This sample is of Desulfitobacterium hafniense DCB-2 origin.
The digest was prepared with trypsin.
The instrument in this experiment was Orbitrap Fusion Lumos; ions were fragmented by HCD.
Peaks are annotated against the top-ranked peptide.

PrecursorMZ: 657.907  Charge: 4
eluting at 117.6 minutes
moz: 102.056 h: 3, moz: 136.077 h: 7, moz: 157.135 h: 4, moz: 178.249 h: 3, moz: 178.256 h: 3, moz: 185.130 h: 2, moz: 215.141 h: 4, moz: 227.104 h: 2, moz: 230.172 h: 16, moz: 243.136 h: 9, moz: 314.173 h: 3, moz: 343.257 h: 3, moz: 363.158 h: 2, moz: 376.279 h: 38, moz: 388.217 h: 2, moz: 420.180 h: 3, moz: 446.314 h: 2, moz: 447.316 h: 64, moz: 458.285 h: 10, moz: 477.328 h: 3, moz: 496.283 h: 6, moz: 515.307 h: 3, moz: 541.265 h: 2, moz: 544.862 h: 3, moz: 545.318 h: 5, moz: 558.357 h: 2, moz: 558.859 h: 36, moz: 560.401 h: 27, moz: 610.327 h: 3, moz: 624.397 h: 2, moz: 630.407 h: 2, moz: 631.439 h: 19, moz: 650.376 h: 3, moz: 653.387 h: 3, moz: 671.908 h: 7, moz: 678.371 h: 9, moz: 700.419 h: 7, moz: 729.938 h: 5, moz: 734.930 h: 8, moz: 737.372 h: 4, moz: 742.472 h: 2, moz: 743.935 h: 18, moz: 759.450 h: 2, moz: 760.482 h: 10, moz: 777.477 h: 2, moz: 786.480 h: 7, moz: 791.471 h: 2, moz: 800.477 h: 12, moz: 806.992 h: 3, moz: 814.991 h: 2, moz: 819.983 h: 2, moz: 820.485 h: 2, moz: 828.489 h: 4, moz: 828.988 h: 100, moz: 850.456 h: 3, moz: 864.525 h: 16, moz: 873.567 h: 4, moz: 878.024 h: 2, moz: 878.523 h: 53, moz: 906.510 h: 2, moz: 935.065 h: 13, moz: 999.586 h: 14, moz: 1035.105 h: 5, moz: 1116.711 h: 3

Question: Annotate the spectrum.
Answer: 376.28 = y1 +K(+229.16), 447.32 = y2 +A, 560.40 = y3 +L, 631.44 = y4 +A, 760.48 = y5 +E, 873.57 = y6 +L, 343.26 = b1 +(+229.16)-L, 458.29 = b2 +D, 545.32 = b3 +S, 759.45 = b5 +LT, 1116.71 = b6 +K(+229.16), 558.86 = b6(2+), 671.91 = b8(2+) +PQ(+0.98), 700.42 = b9(2+) +G, 743.94 = b10(2+) +S, 800.48 = b11(2+) +L, 828.99 = b12(2+) +G, 878.52 = b13(2+) +V, 935.07 = b14(2+) +L, 999.59 = b15(2+) +E, 1035.11 = b16(2+) +A, 742.47 = y5-H2O, 734.93 = b10-H2O(2+), 791.47 = b11-H2O(2+), 819.98 = b12-H2O(2+), 157.14 = internal-AL-CO, 185.13 = internal-AL, 215.14 = internal-LT, 227.10 = internal-PQ(+0.98), 243.14 = internal-LE, 314.17 = internal-LEA, 541.27 = internal-PQ(+0.98)GSLG, 102.06 = Imm-E, 230.17 = cleaved tag, 820.49 = b12-H2O(2+) M+1

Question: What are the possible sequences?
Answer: (+229.16)-LDSLTK(+229.16)PQ(+0.98)GSLGVLEALAK(+229.16)
Posterior probability: 95%

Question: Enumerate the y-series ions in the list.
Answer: y1, y2, y3, y4, y5 and y6.